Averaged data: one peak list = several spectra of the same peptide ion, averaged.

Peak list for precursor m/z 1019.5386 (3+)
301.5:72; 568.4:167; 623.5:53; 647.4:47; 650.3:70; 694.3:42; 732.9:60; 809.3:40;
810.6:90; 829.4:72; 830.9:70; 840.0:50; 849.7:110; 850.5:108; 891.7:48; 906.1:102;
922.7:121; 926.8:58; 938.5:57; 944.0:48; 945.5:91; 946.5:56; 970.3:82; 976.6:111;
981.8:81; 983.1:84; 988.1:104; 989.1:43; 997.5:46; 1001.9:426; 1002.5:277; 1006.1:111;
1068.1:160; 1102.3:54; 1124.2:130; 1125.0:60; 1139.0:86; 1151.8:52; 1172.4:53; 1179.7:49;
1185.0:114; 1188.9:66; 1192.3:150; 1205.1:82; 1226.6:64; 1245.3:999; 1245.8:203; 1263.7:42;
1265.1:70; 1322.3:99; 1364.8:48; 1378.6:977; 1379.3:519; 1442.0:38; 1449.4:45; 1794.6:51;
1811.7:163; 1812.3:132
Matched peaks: 568.4 y6; 922.7 y9 +LQI; 1245.8 y12 +PIL; 623.5 y12++; 829.4 y16++; 1172.4 b11; 849.7 b16++; 1811.7 b17 +I; 1068.1 b20++ +PIL; 1245.3 b23++ +LQI; 1322.3 b25++ +PG; 1378.6 b26++ +L; 647.4 b6-H2O; 1002.5 b19-H2O++; 1179.7 b22-H2O++
Peptide matches:
* ESFGEDTGFMAEVLNAIPILLQIPGLPGK - 90%
Cleavages seen: 8 of 28
Protein's organism: Rattus norvegicus

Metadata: The biological source of the sample is Rattus norvegicus. Fragmentation mode: CID. MS2 resolution: low (0.5 m/z tolerance).